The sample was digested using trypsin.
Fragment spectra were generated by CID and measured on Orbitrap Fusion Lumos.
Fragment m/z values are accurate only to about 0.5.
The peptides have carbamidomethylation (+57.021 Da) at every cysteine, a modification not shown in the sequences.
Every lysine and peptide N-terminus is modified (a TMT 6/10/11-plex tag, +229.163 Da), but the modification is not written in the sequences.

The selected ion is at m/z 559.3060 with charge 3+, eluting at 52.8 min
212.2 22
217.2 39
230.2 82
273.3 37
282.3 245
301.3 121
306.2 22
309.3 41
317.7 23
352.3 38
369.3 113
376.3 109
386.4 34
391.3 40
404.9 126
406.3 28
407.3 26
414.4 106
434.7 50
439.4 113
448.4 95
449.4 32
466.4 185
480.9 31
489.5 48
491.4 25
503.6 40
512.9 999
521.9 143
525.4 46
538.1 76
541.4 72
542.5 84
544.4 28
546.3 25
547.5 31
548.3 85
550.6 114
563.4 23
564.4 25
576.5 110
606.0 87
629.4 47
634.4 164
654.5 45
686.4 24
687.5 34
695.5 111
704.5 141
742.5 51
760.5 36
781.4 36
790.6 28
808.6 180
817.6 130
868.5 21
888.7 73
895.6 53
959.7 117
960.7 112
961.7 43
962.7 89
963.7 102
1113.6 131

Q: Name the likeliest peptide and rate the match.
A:
1. APPAELSM[Oxidation]APPPPR, probability 99%

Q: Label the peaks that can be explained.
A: a1 273.3, y5(2+) 282.3, b1 301.3, y6(2+) 317.7, y3-17 352.3, y3 369.3, y7(2+) 391.3, b6(2+) 404.9, y8(2+) 434.7, b7-18(2+) 439.4, b7(2+) or y4-18 448.4, y4 466.4, y9(2+) 491.4, b8-18(2+) 512.9, b8(2+) 521.9, y5-17 546.3, b9-18(2+) or b4-18 548.3, y5 563.4, b10(2+) 606.0, y6 634.4, b11(2+) 654.5, b5 695.5, b13-18(2+) 742.5, y7 781.4, b6-18 790.6, b6 808.6, y8 868.5, b7 895.6, b9 1113.6

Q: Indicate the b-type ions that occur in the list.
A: b1, b5, b6, b7, b8, b9, b10 and b11.

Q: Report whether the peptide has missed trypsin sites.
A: None.